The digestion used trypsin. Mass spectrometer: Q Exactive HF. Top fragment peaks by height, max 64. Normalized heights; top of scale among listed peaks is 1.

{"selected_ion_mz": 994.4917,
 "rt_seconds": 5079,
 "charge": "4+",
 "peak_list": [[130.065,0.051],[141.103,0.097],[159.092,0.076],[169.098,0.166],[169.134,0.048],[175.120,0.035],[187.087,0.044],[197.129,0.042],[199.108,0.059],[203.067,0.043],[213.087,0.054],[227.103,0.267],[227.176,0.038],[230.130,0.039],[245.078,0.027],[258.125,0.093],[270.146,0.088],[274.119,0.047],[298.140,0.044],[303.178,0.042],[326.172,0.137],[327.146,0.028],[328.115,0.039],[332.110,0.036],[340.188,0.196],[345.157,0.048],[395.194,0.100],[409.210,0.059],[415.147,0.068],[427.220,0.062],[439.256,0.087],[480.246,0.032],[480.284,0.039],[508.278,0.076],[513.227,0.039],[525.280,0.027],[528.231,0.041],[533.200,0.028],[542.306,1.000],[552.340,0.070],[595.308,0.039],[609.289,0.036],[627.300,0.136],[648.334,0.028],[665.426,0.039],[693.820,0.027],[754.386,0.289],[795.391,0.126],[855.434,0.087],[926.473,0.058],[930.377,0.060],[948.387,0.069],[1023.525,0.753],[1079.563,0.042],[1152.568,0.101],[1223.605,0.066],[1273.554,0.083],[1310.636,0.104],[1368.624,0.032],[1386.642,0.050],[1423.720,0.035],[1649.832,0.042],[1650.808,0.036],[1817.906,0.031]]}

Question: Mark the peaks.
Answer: {"175.120": "y1 +R", "303.178": "y3 +GA", "542.306": "y6 +PAA", "754.386": "y8 +PD", "855.434": "y9 +T", "926.473": "y10 +A", "1023.525": "y11 +P", "1152.568": "y12 +E", "1223.605": "y13 +A", "1310.636": "y14 +S", "1423.720": "y15 +L", "1649.832": "y17 +PE", "1817.906": "y19 +PA", "258.125": "b2 +AW", "345.157": "b3 +S", "948.387": "b9", "1273.554": "b12 +PVE", "1386.642": "b13 +L", "525.280": "y6-NH3", "327.146": "b3-H2O", "513.227": "b4-H2O", "930.377": "b9-H2O", "1368.624": "b13-H2O", "230.130": "a2", "141.103": "int. AP-CO", "169.098": "int. AP", "169.134": "int. PV-CO", "197.129": "int. PV", "199.108": "int. TP", "203.067": "int. DS", "213.087": "int. PD", "227.103": "int. PE", "227.176": "int. LL", "245.078": "int. DE", "270.146": "int. PAT", "274.119": "int. WS", "298.140": "int. APE", "326.172": "int. PVE", "332.110": "int. SDE", "340.188": "int. PEL", "395.194": "int. PAPE", "427.220": "int. PELS", "439.256": "int. PVEL", "508.278": "int. PAPEL", "552.340": "int. PVELL", "595.308": "int. PAPELS", "627.300": "int. PELSAE", "665.426": "int. PVELLL", "159.092": "imm. W"}

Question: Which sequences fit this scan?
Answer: AWSWSGDSAPVELLLSDETLPAPELSAEPATPDPAAGAR, 0.99

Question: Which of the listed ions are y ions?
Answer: y1, y3, y6, y8, y9, y10, y11, y12, y13, y14, y15, y17 and y19.

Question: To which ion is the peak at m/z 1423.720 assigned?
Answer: m/z 1423.720 is assigned as y15, that is, the last 15 residues (LSAEPATPDPAAGAR), charge 1+.

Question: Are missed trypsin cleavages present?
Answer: No.

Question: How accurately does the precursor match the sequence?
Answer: Taking 994.4878 as the calculated m/z, the error equals +3.9 ppm.